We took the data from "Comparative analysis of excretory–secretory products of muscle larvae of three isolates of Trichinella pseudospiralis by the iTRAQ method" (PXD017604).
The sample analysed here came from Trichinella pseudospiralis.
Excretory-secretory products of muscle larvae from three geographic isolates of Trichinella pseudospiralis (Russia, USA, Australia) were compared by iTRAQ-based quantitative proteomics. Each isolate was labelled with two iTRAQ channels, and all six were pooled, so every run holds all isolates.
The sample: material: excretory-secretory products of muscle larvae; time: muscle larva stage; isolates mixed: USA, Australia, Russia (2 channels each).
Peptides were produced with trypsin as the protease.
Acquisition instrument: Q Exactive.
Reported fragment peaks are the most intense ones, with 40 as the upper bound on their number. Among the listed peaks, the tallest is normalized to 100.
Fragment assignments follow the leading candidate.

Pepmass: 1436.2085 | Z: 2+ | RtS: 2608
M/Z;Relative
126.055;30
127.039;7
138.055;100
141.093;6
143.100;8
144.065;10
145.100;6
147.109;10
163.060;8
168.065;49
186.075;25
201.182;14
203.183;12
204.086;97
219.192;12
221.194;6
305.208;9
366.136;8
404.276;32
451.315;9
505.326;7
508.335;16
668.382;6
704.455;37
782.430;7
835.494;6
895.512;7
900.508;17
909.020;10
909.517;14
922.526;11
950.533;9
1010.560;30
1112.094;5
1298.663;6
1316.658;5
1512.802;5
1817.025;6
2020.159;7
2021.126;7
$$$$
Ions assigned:
- HexNAc fragment, 138.055
- HexNAc fragment, 144.065
- HexNAc-2H2O, 168.065
- HexNAc-H2O, 186.075
- HexNAc, 204.086
- tag ion, 305.208
- HexHexNAc, 366.136
- b1, 404.276
- y1, 451.315
- b2, 505.326
- y2, 508.335
- b3, 668.382
- y4, 704.455
- b4, 782.430
- y5, 835.494
- b5, 895.512
- Y0^2+, 909.020
- Y0^2+ isotope, 909.517
- y6, 922.526
- Y1^2+, 1010.560
- Y2^2+, 1112.094
- Y0, 1817.025
Best match: (+304.21)-VTYN(+1054.37)LSMPVGK(+304.21) (highly likely, 90%)
Precursor error: -1.9 ppm